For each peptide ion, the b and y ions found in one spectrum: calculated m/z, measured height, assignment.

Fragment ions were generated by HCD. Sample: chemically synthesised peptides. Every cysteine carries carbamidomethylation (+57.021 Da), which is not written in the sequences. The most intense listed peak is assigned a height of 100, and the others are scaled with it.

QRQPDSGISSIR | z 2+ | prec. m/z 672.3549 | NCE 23
175.119=20 (y1); 285.167=21 (b2); 288.203=3 (y2); 413.226=8 (b3); 441.725=4 (b8^2+); 625.305=100 (b5)
719.405=96 (y7); 882.443=4 (b8); 931.484=15 (y9); 969.475=3 (b9); 1059.543=14 (y10); 1169.591=9 (b11)

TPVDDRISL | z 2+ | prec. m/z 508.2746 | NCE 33
132.102=6 (y1); 199.108=23 (b2); 219.134=8 (y2); 298.176=5 (b3); 332.218=1 (y3); 342.669=4 (b6^2+)
399.211=1 (b7^2+); 409.224=1 (y7^2+); 413.203=2 (b4); 442.727=4 (b8^2+); 457.751=100 (y8^2+); 488.319=12 (y4)
528.230=1 (b5); 603.346=39 (y5); 684.331=2 (b6); 718.373=94 (y6); 797.415=1 (b7); 817.441=73 (y7)
884.447=1 (b8); 914.494=17 (y8)

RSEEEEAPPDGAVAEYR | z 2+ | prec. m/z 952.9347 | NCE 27
175.119=8 (y1); 338.182=34 (y2); 373.183=5 (b3); 502.226=7 (b4); 631.268=9 (b5); 760.311=17 (b6)
765.389=100 (y7); 831.348=21 (b7); 1074.521=10 (y10); 1140.480=94 (b10); 1145.559=17 (y11); 1274.601=15 (y12)
1403.644=8 (y13); 1567.687=23 (b15); 1748.761=6 (y16)

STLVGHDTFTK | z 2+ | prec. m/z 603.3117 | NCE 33
147.113=37 (y1); 189.087=37 (b2); 248.160=19 (y2); 302.171=37 (b3); 374.685=9 (y6^2+); 395.229=5 (y3)
401.239=5 (b4); 403.196=21 (y7^2+); 452.730=30 (y8^2+); 496.277=17 (y4); 509.272=33 (y9^2+); 559.796=11 (y10^2+)
595.320=5 (b6); 611.304=20 (y5); 710.347=8 (b7); 748.362=19 (y6); 805.384=100 (y7); 811.394=9 (b8)
904.452=51 (y8); 958.463=5 (b9); 1017.536=18 (y9); 1059.510=3 (b10)

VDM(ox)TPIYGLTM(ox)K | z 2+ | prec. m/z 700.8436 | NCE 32
147.113=17 (y1); 215.103=16 (b2); 294.148=12 (y2); 362.138=33 (b3); 395.196=23 (y3); 463.186=12 (b4)
469.754=12 (y8^2+); 508.280=5 (y4); 520.278=2 (y9^2+); 565.301=32 (y5); 728.365=38 (y6); 841.449=8 (y7)
938.502=100 (y8); 1039.549=17 (y9); 1186.585=3 (y10); 1254.574=3 (b11); 1301.612=2 (y11)

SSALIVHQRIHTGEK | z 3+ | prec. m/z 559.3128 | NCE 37
147.113=42 (y1); 175.071=36 (b2); 246.108=42 (b3); 333.177=20 (y3); 359.193=15 (b4); 434.225=47 (y4)
553.297=84 (y9^2+); 571.283=12 (y5); 602.831=75 (y10^2+); 659.373=100 (y11^2+); 684.367=11 (y6); 715.915=56 (y12^2+)
751.434=49 (y13^2+); 794.950=12 (y14^2+); 968.527=29 (y8); 1105.586=28 (y9); 1204.655=10 (y10)

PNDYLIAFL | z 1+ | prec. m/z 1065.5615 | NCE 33
212.103=19 (b2); 279.170=3 (y2); 327.130=100 (b3); 490.193=59 (b4); 603.277=35 (b5); 716.361=5 (b6)
787.398=2 (b7)